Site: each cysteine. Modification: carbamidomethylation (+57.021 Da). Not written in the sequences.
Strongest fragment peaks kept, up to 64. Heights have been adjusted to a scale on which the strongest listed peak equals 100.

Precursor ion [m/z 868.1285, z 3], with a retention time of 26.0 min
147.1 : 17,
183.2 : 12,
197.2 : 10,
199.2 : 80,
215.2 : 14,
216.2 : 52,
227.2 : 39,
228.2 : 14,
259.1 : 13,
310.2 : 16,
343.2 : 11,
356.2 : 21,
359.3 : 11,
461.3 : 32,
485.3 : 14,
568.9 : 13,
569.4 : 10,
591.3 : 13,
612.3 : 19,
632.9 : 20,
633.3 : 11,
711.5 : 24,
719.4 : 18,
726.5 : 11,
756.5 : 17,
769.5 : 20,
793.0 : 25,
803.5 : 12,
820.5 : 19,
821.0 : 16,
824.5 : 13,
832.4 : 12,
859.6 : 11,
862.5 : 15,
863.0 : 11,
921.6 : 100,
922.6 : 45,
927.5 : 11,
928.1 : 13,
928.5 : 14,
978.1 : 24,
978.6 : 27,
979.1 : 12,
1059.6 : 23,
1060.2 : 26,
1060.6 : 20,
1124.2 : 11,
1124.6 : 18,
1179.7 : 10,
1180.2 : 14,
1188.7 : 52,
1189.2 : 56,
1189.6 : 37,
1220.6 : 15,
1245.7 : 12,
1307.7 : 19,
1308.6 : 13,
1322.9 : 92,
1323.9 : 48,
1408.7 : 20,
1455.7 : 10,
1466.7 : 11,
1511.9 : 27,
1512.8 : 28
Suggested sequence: LIEEYTTIKPYDSKPIVGSSAYK
Confidence: firm, 99%
PTMs: none
Molecular formula: C120H188N26O38
Mass error: +2.3 ppm
Explained intensity: 47%
Bonds covered: 14 of 22
Protein: Pyruvate carboxyltransferase (Nmar_1293, A9A1L0)
Location: 282-304
Residues the ladder does not order: T7-I8, P10-D12, S13-K14, G18-A21
Interpreted peaks: 921.6 (y9), 199.2 (a2), 1188.7 (b10 or y21 2+), 922.6 (y9 13C), 227.2 (b2), 461.3 (y9 2+), 1512.8 (y14 13C), 1511.9 (y14), 793.0 (y21 3+), 978.1 (y18 2+), 711.5 (y7), 356.2 (b3), 820.5 (y15 2+), 612.3 (y6), 756.5 (y14 2+), 147.1 (y1), 310.2 (y2), 862.5 (precursor-H2O 3+), 485.3 (b4), 824.5 (y8), 568.9 (y11 2+), 832.4 (b7-H2O or b14-H2O 2+), 1124.2 (y20 2+), 1466.7 (b12), 927.5 (y17 2+), 1179.7 (y21-H2O 2+)

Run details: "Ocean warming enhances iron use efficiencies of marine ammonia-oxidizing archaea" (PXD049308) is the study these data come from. The sample analysed here came from Nitrosopumilus maritimus SCM1. Recorded for this sample: strain: SCM1; material: whole cells; medium: trace metal clean medium with 1 mM ammonia. The digest was prepared with trypsin. Run on Orbitrap Fusion. Fragment masses are of low resolution, good to about 0.5 m/z.